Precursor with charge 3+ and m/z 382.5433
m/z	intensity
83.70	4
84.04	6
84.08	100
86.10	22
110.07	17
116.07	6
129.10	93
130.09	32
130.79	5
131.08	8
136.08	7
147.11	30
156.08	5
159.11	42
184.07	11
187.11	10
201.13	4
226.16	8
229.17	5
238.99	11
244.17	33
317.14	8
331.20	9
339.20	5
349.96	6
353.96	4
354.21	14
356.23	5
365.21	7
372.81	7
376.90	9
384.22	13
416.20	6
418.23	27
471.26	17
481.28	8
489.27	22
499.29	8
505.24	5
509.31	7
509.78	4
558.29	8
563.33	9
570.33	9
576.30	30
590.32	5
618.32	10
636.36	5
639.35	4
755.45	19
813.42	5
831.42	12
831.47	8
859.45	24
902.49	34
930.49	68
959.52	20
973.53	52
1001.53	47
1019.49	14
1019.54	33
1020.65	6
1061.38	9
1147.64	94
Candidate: SVKPSASASSPK, probability 99%
Elemental formula: C48H84N14O18; Share of listed intensity explained: 47%; Backbone bonds with an ion: 9 of 11; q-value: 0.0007; Protein: Chromobox protein homolog 6 (CBX6, O95503); Protein positions: 98-109; Species: Homo sapiens
Assigned peaks:
83.70	4	unassigned
84.04	6	unassigned
84.08	100	imm. K-NH3
86.10	22	unassigned
110.07	17	unassigned
116.07	6	unassigned
129.10	93	y1-H2O+
130.09	32	y1-NH3+
130.79	5	unassigned
131.08	8	unassigned
136.08	7	unassigned
147.11	30	y1+
156.08	5	unassigned
159.11	42	a2+
184.07	11	unassigned
187.11	10	b2+
201.13	4	unassigned
226.16	8	y2-H2O+
229.17	5	unassigned
238.99	11	unassigned
244.17	33	y2+
317.14	8	int(SASA)
331.20	9	y3+
339.20	5	unassigned
349.96	6	unassigned
353.96	4	unassigned
354.21	14	unassigned
356.23	5	unassigned
365.21	7	unassigned
372.81	7	unassigned
376.90	9	unassigned
384.22	13	int(KPSA)
416.20	6	unassigned
418.23	27	y4+
471.26	17	y5-H2O+
481.28	8	b5-H2O+
489.27	22	y5+
499.29	8	b5+
505.24	5	unassigned
509.31	7	unassigned
509.78	4	unassigned
558.29	8	y6-H2O+
563.33	9	unassigned
570.33	9	b6+
576.30	30	y6+
590.32	5	unassigned
618.32	10	unassigned
636.36	5	unassigned
639.35	4	b7-H2O+
755.45	19	unassigned
813.42	5	y9-H2O+
831.42	12	y9+
831.47	8	unassigned
859.45	24	unassigned
902.49	34	unassigned
930.49	68	unassigned
959.52	20	y10+
973.53	52	unassigned
1001.53	47	unassigned
1019.49	14	unassigned
1019.54	33	unassigned
1020.65	6	unassigned
1061.38	9	unassigned
1147.64	94	unassigned

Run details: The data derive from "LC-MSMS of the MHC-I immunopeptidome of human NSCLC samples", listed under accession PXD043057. The specimen is from Homo sapiens. Experimental condition: material: lung tumor tissue; clinical group: non-small cell lung carcinoma; extract: MHC class I immunoprecipitation (W6/32), eluted peptides. The peptides were analyzed without enzymatic digestion. Instrument = orbitrap.